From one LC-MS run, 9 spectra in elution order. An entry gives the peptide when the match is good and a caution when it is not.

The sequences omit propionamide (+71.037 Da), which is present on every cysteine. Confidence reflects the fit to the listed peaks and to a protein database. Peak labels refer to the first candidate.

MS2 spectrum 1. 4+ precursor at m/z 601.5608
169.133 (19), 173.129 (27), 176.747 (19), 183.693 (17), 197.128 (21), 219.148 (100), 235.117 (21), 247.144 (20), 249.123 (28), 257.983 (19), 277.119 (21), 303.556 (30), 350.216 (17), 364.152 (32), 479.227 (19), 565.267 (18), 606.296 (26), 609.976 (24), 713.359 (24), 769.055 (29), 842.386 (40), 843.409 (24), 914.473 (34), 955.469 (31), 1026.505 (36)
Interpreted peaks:
- 842.39: y7
- 955.47: y8
- 1026.51: y9
- 609.98: y16^3+
- 247.14: b2
- 219.15: a2
- 169.13: internal PV-28
- 197.13: internal PV
- 235.12: internal PH
- 249.12: internal FE-28
- 277.12: internal FE
- 364.15: internal FES
- 606.30: internal PHENK
Proposed peptide: VFESLPHENKPVALTSYQTN[+0.9840]K
Estimated probability: 0.60
Lower-ranked matches: VFESLPHENKPVALTSYQ[+0.9840]TNK, 0.25

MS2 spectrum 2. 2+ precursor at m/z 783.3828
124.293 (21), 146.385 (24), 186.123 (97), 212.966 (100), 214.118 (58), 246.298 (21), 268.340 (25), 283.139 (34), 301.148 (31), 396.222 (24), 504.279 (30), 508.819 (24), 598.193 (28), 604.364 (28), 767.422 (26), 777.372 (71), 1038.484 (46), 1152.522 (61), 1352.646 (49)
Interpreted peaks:
- 504.28: y4
- 777.37: y7
- 1038.48: y9
- 1152.52: y10
- 1352.65: y12
- 214.12: b2
- 301.15: b3
- 283.14: b3-18
- 396.22: b4-18
- 186.12: a2
Proposed peptide: NVSLNNFSADQ[+0.9840]VTR
Estimated probability: 0.85
Lower-ranked matches: none in contention

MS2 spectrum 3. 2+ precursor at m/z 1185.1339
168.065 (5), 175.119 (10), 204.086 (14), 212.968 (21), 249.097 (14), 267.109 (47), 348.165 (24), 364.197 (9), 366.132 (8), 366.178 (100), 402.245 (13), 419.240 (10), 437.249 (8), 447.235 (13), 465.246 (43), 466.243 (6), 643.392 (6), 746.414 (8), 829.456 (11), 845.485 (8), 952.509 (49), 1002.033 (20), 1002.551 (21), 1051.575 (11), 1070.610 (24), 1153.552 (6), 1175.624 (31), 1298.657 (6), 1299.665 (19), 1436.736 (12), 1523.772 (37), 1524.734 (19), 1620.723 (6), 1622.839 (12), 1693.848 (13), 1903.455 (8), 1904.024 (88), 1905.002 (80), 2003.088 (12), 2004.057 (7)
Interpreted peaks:
- 175.12: y1
- 402.25: y3
- 643.39: y5
- 829.46: y6
- 1070.61: y8
- 1299.67: y10
- 1436.74: y11
- 1523.77: y12
- 1622.84: y13
- 1693.85: y14
- 1904.02: y16
- 952.51: y16^2+
- 2003.09: y17
- 1002.03: y17^2+
- 1051.58: y18^2+
- 267.11: b2
- 366.18: b3
- 465.25: b4
- 746.41: b7
- 845.49: b8
- 1298.66: b12
- 249.10: b2-18
- 348.17: b3-18
- 447.24: b4-18
- 437.25: a4
- 1175.62: p-18^2+
Proposed peptide: EHVVPIAVSHNDQIWQIQVR picked at isotope +1
Estimated probability: 0.99
Lower-ranked matches: none in contention

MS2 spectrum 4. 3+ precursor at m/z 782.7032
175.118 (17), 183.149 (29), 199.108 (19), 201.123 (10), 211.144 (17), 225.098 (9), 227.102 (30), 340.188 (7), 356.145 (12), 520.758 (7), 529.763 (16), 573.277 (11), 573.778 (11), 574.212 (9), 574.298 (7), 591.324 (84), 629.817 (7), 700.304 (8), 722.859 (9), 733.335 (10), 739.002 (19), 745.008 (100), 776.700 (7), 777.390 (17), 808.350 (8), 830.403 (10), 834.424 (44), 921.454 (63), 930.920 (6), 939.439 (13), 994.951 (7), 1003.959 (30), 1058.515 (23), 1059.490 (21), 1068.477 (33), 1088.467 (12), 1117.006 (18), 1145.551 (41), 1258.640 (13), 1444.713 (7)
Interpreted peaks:
- 175.12: y1
- 591.32: y5
- 834.42: y7
- 921.45: y8
- 1058.52: y9
- 529.76: y9^2+
- 1145.55: y10
- 573.28: y10^2+
- 1258.64: y11
- 629.82: y11^2+
- 1444.71: y12
- 722.86: y12^2+
- 830.40: y14^2+
- 939.44: y15^2+
- 1003.96: y16^2+
- 1068.48: y17^2+
- 1117.01: y18^2+
- 745.01: y18^3+
- 211.14: b2
- 340.19: b3
- 1088.47: b8
- 574.30: y5-17
- 520.76: y9-18^2+
- 930.92: y15-17^2+
- 994.95: y16-18^2+
- 183.15: a2
- 776.70: p-18^3+
- 199.11: internal PE-28
- 201.12: internal LS
- 225.10: internal SH
- 227.10: internal PE
- 356.15: internal PEE
- 574.21: internal PEEW[+31.9898]
- 573.78: y10^2+ 13C
Proposed peptide: LPEEW[+31.9898]SQWLSHSGWPGYVR
Estimated probability: 0.90
Lower-ranked matches: none in contention

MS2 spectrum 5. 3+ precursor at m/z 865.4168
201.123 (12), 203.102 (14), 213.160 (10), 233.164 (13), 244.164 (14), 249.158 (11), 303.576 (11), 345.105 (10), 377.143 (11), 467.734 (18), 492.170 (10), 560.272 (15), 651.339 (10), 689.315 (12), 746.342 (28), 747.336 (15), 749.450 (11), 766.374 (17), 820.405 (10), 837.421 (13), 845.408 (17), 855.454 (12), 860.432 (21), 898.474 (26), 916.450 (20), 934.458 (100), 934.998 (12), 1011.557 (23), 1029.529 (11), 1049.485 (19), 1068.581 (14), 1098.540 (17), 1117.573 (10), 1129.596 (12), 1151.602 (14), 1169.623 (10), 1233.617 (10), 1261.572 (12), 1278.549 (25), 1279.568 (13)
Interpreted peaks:
- 651.34: y5
- 766.37: y6
- 934.46: y8
- 467.73: y8^2+
- 1049.49: y9
- 1278.55: y11
- 898.47: b8
- 1011.56: b9
- 1068.58: b10
- 1169.62: b11
- 916.45: y8-18
- 1151.60: b11-18
- 233.16: a2
- 345.11: internal NN[+0.9840]D
- 377.14: internal FNN[+0.9840]
- 492.17: internal FNN[+0.9840]D
Proposed peptide: FLTHTQGLLGTFNN[+0.9840]DPADDFTLR
Estimated probability: 0.60
Lower-ranked matches: FLTHTQGLLGTFN[+0.9840]NDPADDFTLR, 0.30

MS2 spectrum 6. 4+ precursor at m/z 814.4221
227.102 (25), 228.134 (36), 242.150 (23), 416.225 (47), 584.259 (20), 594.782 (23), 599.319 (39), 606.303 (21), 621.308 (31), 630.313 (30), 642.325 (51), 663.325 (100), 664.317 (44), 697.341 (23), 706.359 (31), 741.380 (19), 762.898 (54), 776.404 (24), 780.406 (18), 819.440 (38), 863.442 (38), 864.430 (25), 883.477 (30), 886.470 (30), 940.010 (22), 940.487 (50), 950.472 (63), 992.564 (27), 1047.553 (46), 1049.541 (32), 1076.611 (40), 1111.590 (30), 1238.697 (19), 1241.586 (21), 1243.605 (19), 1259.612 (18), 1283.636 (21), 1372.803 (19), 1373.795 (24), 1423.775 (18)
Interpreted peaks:
- 416.23: y4
- 1283.64: y13
- 642.33: y13^2+
- 706.36: y14^2+
- 762.90: y15^2+
- 819.44: y16^2+
- 883.48: y17^2+
- 940.01: y18^2+
- 1047.55: y20^2+
- 1111.59: y21^2+
- 228.13: b2
- 863.44: y8-17
- 697.34: y14-18^2+
Proposed peptide: NLEDSLFTLQSQLQLLQSASTGAQHKPSGR
Estimated probability: 0.90
Lower-ranked matches: none in contention

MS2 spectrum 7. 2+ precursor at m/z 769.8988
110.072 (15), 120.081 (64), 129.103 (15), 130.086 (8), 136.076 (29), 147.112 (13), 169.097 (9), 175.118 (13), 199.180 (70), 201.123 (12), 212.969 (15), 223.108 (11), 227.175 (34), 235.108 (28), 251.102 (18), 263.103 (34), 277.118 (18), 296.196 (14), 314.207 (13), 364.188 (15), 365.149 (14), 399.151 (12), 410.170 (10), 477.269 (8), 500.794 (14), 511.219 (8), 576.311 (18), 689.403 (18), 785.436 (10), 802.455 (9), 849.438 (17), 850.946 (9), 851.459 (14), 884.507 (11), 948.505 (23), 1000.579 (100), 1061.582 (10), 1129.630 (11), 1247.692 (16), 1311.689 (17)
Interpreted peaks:
- 175.12: y1
- 576.31: y5
- 689.40: y6
- 1000.58: y9
- 500.79: y9^2+
- 1129.63: y10
- 263.10: b2
- 410.17: b3
- 785.44: y7-17
- 235.11: a2
- 199.18: internal LL-28
- 201.12: internal LS
- 227.18: internal LL
- 277.12: internal FE
- 296.20: internal LLS-18
- 314.21: internal LLS
- 120.08: Imm-F
Proposed peptide: N[+0.9840]FFEPTLLSNVTR
Estimated probability: 0.98
Lower-ranked matches: none in contention

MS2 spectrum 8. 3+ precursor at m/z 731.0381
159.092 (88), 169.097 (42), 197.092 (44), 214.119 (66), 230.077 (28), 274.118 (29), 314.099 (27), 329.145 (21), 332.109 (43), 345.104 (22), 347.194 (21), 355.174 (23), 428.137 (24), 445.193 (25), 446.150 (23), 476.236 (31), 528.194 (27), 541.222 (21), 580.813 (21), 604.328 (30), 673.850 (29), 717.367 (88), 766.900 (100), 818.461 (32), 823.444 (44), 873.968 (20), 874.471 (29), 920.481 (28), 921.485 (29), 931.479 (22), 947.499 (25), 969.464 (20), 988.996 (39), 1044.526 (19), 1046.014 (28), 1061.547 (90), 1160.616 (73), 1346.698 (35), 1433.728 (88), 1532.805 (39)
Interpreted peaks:
- 347.19: y3
- 476.24: y4
- 604.33: y5
- 818.46: y7
- 947.50: y8
- 1061.55: y9
- 1160.62: y10
- 580.81: y10^2+
- 1346.70: y11
- 673.85: y11^2+
- 1433.73: y12
- 717.37: y12^2+
- 1532.81: y13
- 766.90: y13^2+
- 823.44: y14^2+
- 873.97: y15^2+
- 931.48: y16^2+
- 989.00: y17^2+
- 1046.01: y18^2+
- 214.12: b2
- 329.15: b3
- 1044.53: y9-17
- 197.09: b2-17
- 528.19: b5-17
- 230.08: internal ND
- 274.12: internal SW
- 314.10: internal DDT-18
- 332.11: internal DDT
- 345.10: internal NDD
- 445.19: internal DDTI
- 446.15: internal NDDT
- 159.09: Imm-W
- 874.47: y15^2+ 13C
Proposed peptide: VNDDTIVSWVNETLKEAEK picked at isotope +1
Estimated probability: 0.99
Lower-ranked matches: none in contention

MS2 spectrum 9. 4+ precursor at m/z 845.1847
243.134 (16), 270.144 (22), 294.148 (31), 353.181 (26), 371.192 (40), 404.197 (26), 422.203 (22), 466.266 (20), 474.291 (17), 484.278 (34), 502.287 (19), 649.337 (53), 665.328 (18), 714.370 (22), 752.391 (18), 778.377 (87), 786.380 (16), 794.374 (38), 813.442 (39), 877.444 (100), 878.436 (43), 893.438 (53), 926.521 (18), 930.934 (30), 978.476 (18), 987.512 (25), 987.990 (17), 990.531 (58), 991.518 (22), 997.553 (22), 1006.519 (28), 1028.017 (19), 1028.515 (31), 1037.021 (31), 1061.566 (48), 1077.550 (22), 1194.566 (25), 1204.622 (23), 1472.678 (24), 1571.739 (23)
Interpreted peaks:
- 665.33: y5
- 794.37: y6
- 893.44: y7
- 1006.52: y8
- 1077.55: y9
- 502.29: b5
- 878.44: b9
- 930.93: b19^2+
- 1037.02: b21^2+
- 371.19: b4-18
- 484.28: b5-18
- 978.48: b20-18^2+
- 1028.02: b21-18^2+
- 474.29: a5
- 1028.52: b21-18^2+ 13C
Proposed peptide: TLSSISTSTDAASVVHSTDLVVEAIVENLQM[+31.9898]K
Estimated probability: 0.35
Lower-ranked matches: none in contention

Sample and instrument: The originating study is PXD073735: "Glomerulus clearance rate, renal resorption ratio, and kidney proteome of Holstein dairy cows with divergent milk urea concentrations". Sampled organism(s): Bos taurus. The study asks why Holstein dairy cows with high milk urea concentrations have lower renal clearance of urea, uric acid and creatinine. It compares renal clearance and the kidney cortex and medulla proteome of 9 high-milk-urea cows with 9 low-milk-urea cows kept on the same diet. The sample: strain: German Holstein; material: kidney cortex and medulla; medium: total mixed ration, 15% crude protein. The sample was digested using trypsin. The experiment used Q Exactive HF as its mass spectrometer.